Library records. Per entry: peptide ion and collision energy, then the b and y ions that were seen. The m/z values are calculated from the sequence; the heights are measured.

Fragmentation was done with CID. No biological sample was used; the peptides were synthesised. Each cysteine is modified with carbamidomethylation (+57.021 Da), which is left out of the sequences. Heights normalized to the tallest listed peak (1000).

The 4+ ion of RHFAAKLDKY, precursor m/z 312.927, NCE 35
147.587 [639] (b(2)^2),
147.750 [639] (b(3)^3),
171.429 [1] (b(4)^3),
182.081 [164] (y(1)),
195.108 [7] (b(5)^3),
213.105 [6] (y(3)^2),
221.121 [335] (b(3)^2),
222.799 [6] (y(5)^3),
237.806 [54] (b(6)^3),
246.478 [4] (y(6)^3),
256.640 [274] (b(4)^2),
269.647 [399] (y(4)^2),
270.157 [98] (y(7)^3),
275.501 [199] (b(7)^3),
292.159 [140] (b(5)^2),
294.167 [956] (b(2)),
313.843 [5] (b(8)^3),
319.180 [550] (y(8)^3),
333.695 [82] (y(5)^2),
356.542 [840] (b(9)^3),
364.866 [21] (y(9)^3),
369.213 [469] (y(6)^2),
404.732 [1000] (y(7)^2),
412.748 [52] (b(7)^2),
425.203 [284] (y(3)),
441.236 [64] (b(3)),
470.262 [153] (b(8)^2),
478.266 [684] (y(8)^2),
512.273 [73] (b(4)),
534.309 [1] (b(9)^2),
538.287 [147] (y(4)),
583.310 [123] (b(5)),
666.382 [6] (y(5)),
737.419 [7] (y(6)),
808.456 [1] (y(7))

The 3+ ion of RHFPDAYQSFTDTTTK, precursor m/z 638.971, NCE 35
221.121 [10] (b(3)^2),
248.160 [18] (y(2)),
283.145 [10] (y(5)^2),
294.167 [101] (b(2)),
327.161 [184] (b(5)^2),
333.669 [19] (y(6)^2),
349.208 [27] (y(3)),
362.680 [161] (b(6)^2),
407.203 [55] (y(7)^2),
441.236 [244] (b(3)),
444.212 [219] (b(7)^2),
450.256 [115] (y(4)),
508.241 [1000] (b(8)^2),
514.748 [156] (y(9)^2),
538.288 [138] (b(4)),
551.757 [480] (b(9)^2),
565.283 [225] (y(5)),
596.280 [179] (y(10)^2),
625.291 [205] (b(10)^2),
631.799 [94] (y(11)^2),
653.315 [114] (b(5)),
666.330 [441] (y(6)),
675.815 [77] (b(11)^2),
689.312 [53] (y(12)^2),
724.353 [311] (b(6)),
733.328 [159] (b(12)^2),
737.838 [91] (y(13)^2),
783.852 [67] (b(13)^2),
811.373 [164] (y(14)^2),
813.399 [344] (y(7)),
879.902 [35] (y(15)^2),
884.900 [85] (b(15)^2),
887.416 [259] (b(7)),
900.431 [738] (y(8)),
1015.474 [75] (b(8)),
1028.490 [163] (y(9)),
1102.506 [33] (b(9)),
1191.553 [18] (y(10)),
1249.575 [4] (b(10)),
1262.590 [26] (y(11)),
1377.617 [4] (y(12)),
1465.650 [1] (b(12))

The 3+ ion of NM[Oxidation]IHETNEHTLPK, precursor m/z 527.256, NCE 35
147.113 [1] (y(1)),
179.128 [2] (y(3)^2),
229.652 [6] (y(4)^2),
244.166 [279] (y(2)),
262.086 [377] (b(2)),
298.182 [144] (y(5)^2),
321.139 [13] (b(5)^2),
357.250 [75] (y(3)),
362.703 [48] (y(6)^2),
375.170 [132] (b(3)),
419.725 [94] (y(7)^2),
428.685 [35] (b(7)^2),
458.297 [224] (y(4)),
470.248 [224] (y(8)^2),
512.229 [103] (b(4)),
534.770 [49] (y(9)^2),
561.735 [190] (b(9)^2),
595.356 [284] (y(5)),
603.299 [1000] (y(10)^2),
612.259 [255] (b(10)^2),
641.271 [124] (b(5)),
668.801 [503] (b(11)^2),
717.328 [340] (b(12)^2),
724.399 [114] (y(6)),
733.359 [102] (y(12)^2),
742.319 [85] (b(6)),
838.442 [52] (y(7)),
856.362 [42] (b(7)),
939.489 [56] (y(8)),
985.404 [92] (b(8)),
1068.532 [90] (y(9)),
1122.463 [1] (b(9)),
1205.591 [4] (y(10)),
1223.511 [2] (b(10)),
1336.595 [1] (b(11))

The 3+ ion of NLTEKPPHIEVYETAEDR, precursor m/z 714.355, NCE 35
210.098 [1] (y(3)^2),
228.134 [38] (b(2)),
290.146 [30] (y(2)),
296.140 [6] (y(5)^2),
329.182 [19] (b(3)),
342.190 [9] (b(6)^2),
419.188 [20] (y(3)),
442.193 [4] (y(7)^2),
458.225 [26] (b(4)),
459.246 [69] (b(8)^2),
490.226 [51] (y(4)),
491.727 [5] (y(8)^2),
515.788 [41] (b(9)^2),
556.249 [10] (y(9)^2),
580.309 [114] (b(10)^2),
586.320 [14] (b(5)),
591.273 [181] (y(5)),
612.791 [32] (y(10)^2),
629.843 [178] (b(11)^2),
681.320 [49] (y(11)^2),
683.372 [40] (b(6)),
720.316 [55] (y(6)),
775.896 [86] (b(13)^2),
778.373 [407] (y(13)^2),
780.425 [14] (b(7)),
826.420 [35] (b(14)^2),
842.420 [160] (y(14)^2),
861.938 [24] (b(15)^2),
883.379 [236] (y(7)),
906.942 [191] (y(15)^2),
917.484 [59] (b(8)),
926.460 [52] (b(16)^2),
957.466 [1000] (y(16)^2),
982.448 [110] (y(8)),
983.973 [68] (b(17)^2),
1014.008 [12] (y(17)^2),
1030.568 [6] (b(9)),
1111.490 [125] (y(9)),
1159.611 [4] (b(10)),
1224.574 [42] (y(10)),
1258.679 [2] (b(11)),
1361.633 [2] (y(11)),
1458.686 [6] (y(12)),
1555.739 [9] (y(13)),
1722.870 [1] (b(15))

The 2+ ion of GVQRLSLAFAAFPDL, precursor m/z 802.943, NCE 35
247.129 [13] (y(2)),
285.156 [1] (b(3)),
344.182 [531] (y(3)),
413.251 [1] (b(8)^2),
441.257 [11] (b(4)),
486.785 [6] (b(9)^2),
491.250 [367] (y(4)),
522.303 [14] (b(10)^2),
554.341 [25] (b(5)),
557.822 [91] (b(11)^2),
562.287 [58] (y(5)),
631.356 [67] (b(12)^2),
633.324 [162] (y(6)),
641.373 [33] (b(6)),
679.883 [42] (b(13)^2),
724.898 [11] (y(13)^2),
737.396 [68] (b(14)^2),
754.457 [92] (b(7)),
774.433 [31] (y(14)^2),
780.393 [117] (y(7)),
825.494 [172] (b(8)),
851.430 [60] (y(8)),
964.514 [24] (y(9)),
972.562 [361] (b(9)),
1043.600 [193] (b(10)),
1051.546 [14] (y(10)),
1114.637 [581] (b(11)),
1164.630 [4] (y(11)),
1261.705 [1000] (b(12)),
1320.731 [4] (y(12)),
1448.790 [1] (y(13)),
1473.785 [1] (b(14))

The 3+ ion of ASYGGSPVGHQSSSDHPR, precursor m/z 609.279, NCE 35
175.119 [2] (y(1)),
205.119 [5] (y(3)^2),
272.172 [13] (y(2)),
306.148 [15] (y(5)^2),
322.140 [12] (b(3)),
349.664 [4] (y(6)^2),
379.161 [41] (b(4)),
393.180 [4] (y(7)^2),
409.231 [66] (y(3)),
436.183 [10] (b(5)),
457.210 [13] (y(8)^2),
457.212 [13] (b(10)^2),
523.215 [32] (b(6)),
524.258 [22] (y(4)),
525.739 [11] (y(9)^2),
554.250 [67] (y(10)^2),
564.757 [10] (b(12)^2),
611.290 [1] (y(5)),
620.267 [2] (b(7)),
652.311 [289] (y(12)^2),
695.827 [130] (y(13)^2),
698.322 [17] (y(6)),
709.303 [27] (b(15)^2),
719.336 [9] (b(8)),
724.337 [434] (y(14)^2),
752.848 [1000] (y(15)^2),
776.357 [5] (b(9)),
785.354 [9] (y(7)),
826.358 [9] (b(17)^2),
834.380 [646] (y(16)^2),
877.896 [35] (y(17)^2),
913.412 [10] (y(8)),
913.416 [10] (b(10)),
1041.475 [1] (b(11)),
1050.471 [1] (y(9)),
1107.493 [1] (y(10)),
1128.507 [1] (b(12)),
1206.561 [1] (y(11)),
1303.614 [1] (y(12)),
1417.598 [3] (b(15))

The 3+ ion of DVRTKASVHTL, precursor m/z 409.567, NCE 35
132.102 [29] (y(1)),
186.106 [5] (b(3)^2),
215.103 [95] (b(2)),
233.150 [216] (y(2)),
235.142 [3] (y(4)^2),
278.658 [124] (y(5)^2),
300.677 [91] (b(5)^2),
314.177 [92] (y(6)^2),
336.195 [316] (b(6)^2),
370.208 [38] (y(3)),
371.204 [38] (b(3)),
378.224 [15] (y(7)^2),
379.711 [80] (b(7)^2),
429.246 [52] (b(8)^2),
469.277 [79] (y(4)),
472.251 [60] (b(4)),
497.775 [1000] (b(9)^2),
506.799 [132] (y(9)^2),
548.299 [704] (b(10)^2),
556.309 [171] (y(5)),
556.333 [171] (y(10)^2),
600.346 [278] (b(5)),
627.346 [124] (y(6)),
671.383 [9] (b(6)),
755.441 [1] (y(7)),
758.416 [1] (b(7)),
856.489 [1] (y(8)),
857.484 [9] (b(8)),
1012.590 [1] (y(9))

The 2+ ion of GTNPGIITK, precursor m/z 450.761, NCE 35
147.113 [20] (y(1)),
159.076 [113] (b(2)),
248.160 [70] (y(2)),
266.179 [1] (y(5)^2),
273.119 [110] (b(3)),
314.705 [22] (y(6)^2),
361.245 [110] (y(3)),
370.172 [13] (b(4)),
371.727 [951] (y(7)^2),
422.250 [27] (y(8)^2),
427.194 [13] (b(5)),
474.329 [22] (y(4)),
531.350 [44] (y(5)),
540.278 [90] (b(6)),
628.403 [1000] (y(6)),
653.362 [64] (b(7)),
742.446 [550] (y(7)),
754.409 [49] (b(8)),
843.493 [1] (y(8))

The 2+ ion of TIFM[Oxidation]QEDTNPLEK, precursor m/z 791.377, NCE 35
276.155 [62] (y(2)),
351.195 [11] (y(6)^2),
362.207 [80] (b(3)),
389.239 [62] (y(3)),
473.230 [13] (y(8)^2),
486.292 [1000] (y(4)),
509.243 [148] (b(4)),
600.335 [146] (y(5)),
637.301 [94] (b(5)),
701.383 [272] (y(6)),
740.853 [110] (y(12)^2),
766.344 [193] (b(6)),
816.410 [126] (y(7)),
881.371 [909] (b(7)),
945.452 [171] (y(8)),
982.419 [64] (b(8)),
1073.511 [154] (y(9)),
1096.462 [509] (b(9)),
1193.514 [15] (b(10)),
1220.546 [57] (y(10)),
1306.598 [32] (b(11)),
1367.615 [41] (y(11)),
1435.641 [12] (b(12))

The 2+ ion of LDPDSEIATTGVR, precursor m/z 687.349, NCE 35
229.118 [5] (b(2)),
274.187 [4] (y(2)),
326.171 [1] (b(3)),
331.209 [20] (y(3)),
359.216 [1] (y(7)^2),
423.738 [1] (y(8)^2),
432.257 [28] (y(4)),
441.198 [5] (b(4)),
467.254 [1] (y(9)^2),
524.767 [3] (y(10)^2),
528.230 [10] (b(5)),
533.304 [59] (y(5)),
573.293 [1000] (y(11)^2),
604.341 [91] (y(6)),
630.807 [24] (y(12)^2),
657.273 [65] (b(6)),
717.425 [55] (y(7)),
770.357 [57] (b(7)),
841.394 [42] (b(8)),
846.468 [19] (y(8)),
933.500 [26] (y(9)),
942.441 [17] (b(9)),
1043.489 [13] (b(10)),
1048.527 [7] (y(10)),
1100.511 [4] (b(11)),
1145.580 [45] (y(11)),
1199.579 [11] (b(12)),
1260.607 [2] (y(12))

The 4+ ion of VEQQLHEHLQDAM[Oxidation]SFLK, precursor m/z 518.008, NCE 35
147.113 [12] (y(1)),
204.136 [19] (y(3)^2),
229.118 [851] (b(2)),
260.197 [196] (y(2)),
321.170 [134] (y(5)^2),
334.498 [35] (b(8)^3),
356.689 [136] (y(6)^2),
357.177 [129] (b(3)),
368.193 [91] (b(6)^2),
372.193 [108] (b(9)^3),
402.538 [59] (y(10)^3),
407.265 [174] (y(3)),
414.202 [113] (y(7)^2),
414.879 [672] (b(10)^3),
432.714 [317] (b(7)^2),
445.552 [174] (y(11)^3),
453.221 [947] (b(11)^3),
476.900 [463] (b(12)^3),
478.231 [274] (y(8)^2),
485.235 [284] (b(4)),
491.238 [438] (y(12)^3),
494.297 [699] (y(4)),
501.244 [1000] (b(8)^2),
525.912 [137] (b(13)^3),
528.933 [150] (y(13)^3),
534.773 [352] (y(9)^2),
554.923 [91] (b(14)^3),
557.786 [289] (b(9)^2),
571.619 [162] (y(14)^3),
598.320 [108] (b(5)),
603.303 [668] (y(10)^2),
621.815 [229] (b(10)^2),
641.333 [723] (y(5)),
641.640 [723] (b(16)^3),
667.824 [208] (y(11)^2),
679.328 [884] (b(11)^2),
712.370 [276] (y(6)),
714.847 [659] (b(12)^2),
735.378 [75] (b(6)),
736.354 [303] (y(12)^2),
788.365 [180] (b(13)^2),
792.896 [157] (y(13)^2),
827.397 [456] (y(7)),
831.881 [186] (b(14)^2),
864.421 [30] (b(7)),
905.415 [80] (b(15)^2),
920.954 [15] (y(15)^2),
955.455 [64] (y(8)),
1001.480 [26] (b(8)),
1068.539 [16] (y(9))